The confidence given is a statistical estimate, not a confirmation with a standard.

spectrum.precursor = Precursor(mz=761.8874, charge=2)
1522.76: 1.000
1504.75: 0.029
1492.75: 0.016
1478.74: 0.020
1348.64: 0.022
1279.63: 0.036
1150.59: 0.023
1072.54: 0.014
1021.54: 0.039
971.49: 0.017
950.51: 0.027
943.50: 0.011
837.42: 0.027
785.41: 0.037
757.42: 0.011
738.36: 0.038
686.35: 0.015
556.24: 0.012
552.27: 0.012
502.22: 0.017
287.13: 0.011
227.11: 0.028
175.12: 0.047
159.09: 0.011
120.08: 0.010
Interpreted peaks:
175.12 → y1
552.27 → y4
738.36 → y5
837.42 → y6
950.51 → y7
1021.54 → y8
1150.59 → y9
1279.63 → y10
502.22 → b4
686.35 → b6
785.41 → b7
971.49 → b8
1072.54 → b9
1348.64 → b11
287.13 → y2-NH3
227.11 → b2-NH3
556.24 → b5-NH3
757.42 → a7
943.50 → a8
1522.76 → precursor
120.08 → Imm-F
159.09 → Imm-W
Interpretation: SREEALVWTFER, probability 99%
Molecular formula: C68H103N19O21
Monoisotopic mass: 1521.7576 Da
Mass error: +1.7 ppm
Intensity explained: 96%
Bonds covered: 9 of 11
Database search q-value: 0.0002
Neutral mass: 1521.760 Da

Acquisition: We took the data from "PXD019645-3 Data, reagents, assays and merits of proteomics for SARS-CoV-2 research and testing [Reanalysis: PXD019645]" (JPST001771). Sample details: material: cells. The digest was prepared with trypsin. Acquisition was done on Orbitrap Fusion Lumos.